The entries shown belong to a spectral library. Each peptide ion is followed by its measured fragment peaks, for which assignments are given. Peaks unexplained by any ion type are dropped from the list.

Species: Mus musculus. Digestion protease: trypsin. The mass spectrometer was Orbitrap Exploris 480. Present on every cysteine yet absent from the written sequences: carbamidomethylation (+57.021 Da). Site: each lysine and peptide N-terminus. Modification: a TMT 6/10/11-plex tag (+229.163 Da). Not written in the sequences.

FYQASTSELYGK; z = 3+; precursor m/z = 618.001
(433.297,1000) y2
(596.359,938) y3
(668.360,764) b3
(739.398,628) b4
(230.170,361) whole tag
(136.076,337) imm. Y
(540.303,267) b2
(826.430,189) b5
(376.276,149) y1
(377.238,142) b1
(1143.554,121) b8
(120.081,104) imm. F
Est. probability: 0.99

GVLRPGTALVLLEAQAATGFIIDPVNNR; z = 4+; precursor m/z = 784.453
(1306.841,1000) b11
(1548.976,970) b13
(599.326,638) y5
(1419.933,604) b12
(1193.754,464) b10
(1620.008,431) b14
(1819.106,218) b16
(1748.062,203) b15
(120.081,117) imm. F
(1094.675,109) b9
(827.437,103) y7
(714.352,76) y6
(1520.966,69) a13
(940.532,67) y8
(200.103,47) int AQ
(582.300,43) y5-17
(1391.934,41) a12
(1144.614,39) y10
(243.133,31) int LE
(1245.659,31) y11
(230.171,30) whole tag
(1087.586,30) y9
(175.119,24) y1
(1720.071,24) a15
(155.082,20) int PG
Est. probability: 0.99

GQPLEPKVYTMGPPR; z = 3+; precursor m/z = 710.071
(1374.769,1000) y10
(1713.959,604) y13
(415.250,586) b2
(230.171,426) whole tag
(754.429,293) b5
(387.256,240) a2
(625.387,228) b4
(287.191,212) b1
(604.875,191) b7^2
(880.494,189) b12^2
(352.197,143) y3-17
(255.145,132) y2-17
(752.411,124) y11^2
(735.943,112) b9^2
(786.464,112) b10^2
(654.407,99) b8^2
(426.246,92) y4
(409.219,90) y4-17
Est. probability: 0.99

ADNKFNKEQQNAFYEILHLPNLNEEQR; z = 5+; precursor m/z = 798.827
(2515.303,1000) b15
(999.485,482) y8
(2223.191,379) b13
(2076.128,358) b12
(110.071,314) imm. H
(2386.254,286) b14
(2628.391,236) b16
(1112.583,94) y9
(2195.197,79) a13
(2358.261,65) a14
(1891.040,58) b10
(2498.283,53) b15-17
(2005.087,41) b11
(1249.628,39) y10
(902.433,38) y7
(982.459,35) y8-17
(136.076,32) imm. Y
(303.177,27) y2
(788.389,24) y6
Est. probability: 0.99

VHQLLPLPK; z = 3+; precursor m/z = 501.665
(473.328,1000) y2
(297.682,747) b3^2
(466.297,524) b2
(594.356,329) b3
(683.464,244) y4
(230.171,169) whole tag
(376.276,135) y1
(707.446,117) b4
(329.239,111) b1
(237.167,71) y2^2
(566.361,53) a3
Est. probability: 0.99

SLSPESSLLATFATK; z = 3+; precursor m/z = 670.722
(899.465,1000) b7-18
(917.478,906) b7
(517.318,881) b3
(530.350,778) y3-18
(743.412,696) b5
(677.417,457) y4-18
(230.170,417) whole tag
(1030.567,376) b8
(459.312,359) y2-18
(849.505,310) y6-18
(778.472,264) y5-18
(120.081,256) imm. F
(812.437,215) b6-18
(830.448,190) b6
(889.482,156) a7
(499.307,154) b3-18
(695.432,146) y4
(548.362,141) y3
(430.287,136) b2
(477.325,134) y2
(1002.563,130) a8
(227.103,130) int PE
(376.277,129) y1
(796.477,114) y5
(1012.544,96) b8-18
(962.589,86) y7-18
Est. probability: 0.99